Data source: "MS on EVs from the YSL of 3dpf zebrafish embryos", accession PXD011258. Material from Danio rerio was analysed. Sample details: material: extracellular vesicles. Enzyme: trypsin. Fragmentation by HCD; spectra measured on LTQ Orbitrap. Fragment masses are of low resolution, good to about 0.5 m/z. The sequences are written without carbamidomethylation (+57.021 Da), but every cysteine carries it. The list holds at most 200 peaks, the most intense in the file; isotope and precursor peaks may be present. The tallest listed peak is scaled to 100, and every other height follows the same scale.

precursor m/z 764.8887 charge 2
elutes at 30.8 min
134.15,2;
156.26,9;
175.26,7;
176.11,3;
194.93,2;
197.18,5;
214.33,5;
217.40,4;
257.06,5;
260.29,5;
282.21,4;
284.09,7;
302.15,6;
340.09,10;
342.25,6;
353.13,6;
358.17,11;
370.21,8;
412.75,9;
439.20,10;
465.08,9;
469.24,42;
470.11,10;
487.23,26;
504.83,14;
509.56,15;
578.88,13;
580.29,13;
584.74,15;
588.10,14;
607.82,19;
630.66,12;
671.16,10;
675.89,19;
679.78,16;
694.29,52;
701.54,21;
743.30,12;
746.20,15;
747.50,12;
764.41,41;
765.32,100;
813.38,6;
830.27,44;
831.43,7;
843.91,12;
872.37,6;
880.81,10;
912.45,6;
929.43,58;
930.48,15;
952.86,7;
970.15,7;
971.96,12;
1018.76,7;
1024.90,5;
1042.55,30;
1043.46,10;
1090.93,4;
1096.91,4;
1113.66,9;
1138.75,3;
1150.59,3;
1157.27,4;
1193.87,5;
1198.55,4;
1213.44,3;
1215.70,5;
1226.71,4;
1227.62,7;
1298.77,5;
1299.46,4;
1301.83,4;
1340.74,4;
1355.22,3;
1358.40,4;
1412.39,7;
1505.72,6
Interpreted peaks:
743.30 → y6
830.27 → y7 +S
929.43 → y8 +V
1042.55 → y9 +I
1113.66 → y10 +A
1227.62 → y11 +N
1298.77 → y12 +A
302.15 → b3 +ETA
1226.71 → b12
813.38 → y7-NH3
912.45 → y8-NH3
284.09 → b3-H2O
1198.55 → a12
469.24 → b5-H2O or y4-H2O
487.23 → b5 or y4
831.43 → y7 iso1
930.48 → y8 iso1
1043.46 → y9 iso1
Interpretation: ETANAIVSQQSPQR [near certain, 99%]
Molecular formula: C62H105N21O24
Calculated mass: 1527.7641 Da
Error: -0.8 ppm
Intensity explained: 31%
Bonds covered: 8 of 13
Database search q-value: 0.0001
Source protein: Replication factor C subunit 3 (rfc3, Q8AW06)
Organism: Danio rerio
Precursor neutral mass: 1527.763 Da
Residues whose order the peaks leave open: E1-T2, Q9-P12, Q13-R14